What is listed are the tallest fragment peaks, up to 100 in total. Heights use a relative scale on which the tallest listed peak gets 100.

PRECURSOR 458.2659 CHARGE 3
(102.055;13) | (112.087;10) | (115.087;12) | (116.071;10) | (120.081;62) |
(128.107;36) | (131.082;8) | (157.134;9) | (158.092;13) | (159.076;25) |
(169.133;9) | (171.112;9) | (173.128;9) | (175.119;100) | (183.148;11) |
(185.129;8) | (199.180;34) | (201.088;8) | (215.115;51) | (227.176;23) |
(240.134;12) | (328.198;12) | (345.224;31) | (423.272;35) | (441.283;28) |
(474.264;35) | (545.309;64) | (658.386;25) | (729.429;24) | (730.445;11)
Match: ASVVSTVALAEVAR
Conf.: firm
Modified residues: none | Theoretical neutral mass: 1371.7722 Da | Precursor error: +2.7 ppm | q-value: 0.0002 | Neutral mass: 1371.776 Da | Order not fixed by the main ion series: A1-S2, V3-V7, V12-A13
Fragment assignments: immonium E at 102.055; immonium R-NH3 at 112.087; a2 at 131.082; int. AL-CO at 157.134; y1-NH3 at 158.092; b2 at 159.076; int. VA at 171.112; y1 at 175.119; int. AL at 185.129; int. AE at 201.088; b3-H2O at 240.134; y3-NH3 at 328.198; y3 at 345.224; y4 at 474.264; y5 at 545.309; y6 at 658.386; y7 at 729.429

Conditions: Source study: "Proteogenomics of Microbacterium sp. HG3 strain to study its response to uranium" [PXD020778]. The sample is from Microbacterium sp. Experimental condition: strain: HG3. Cleaved with trypsin. The spectra were recorded on Q Exactive HF.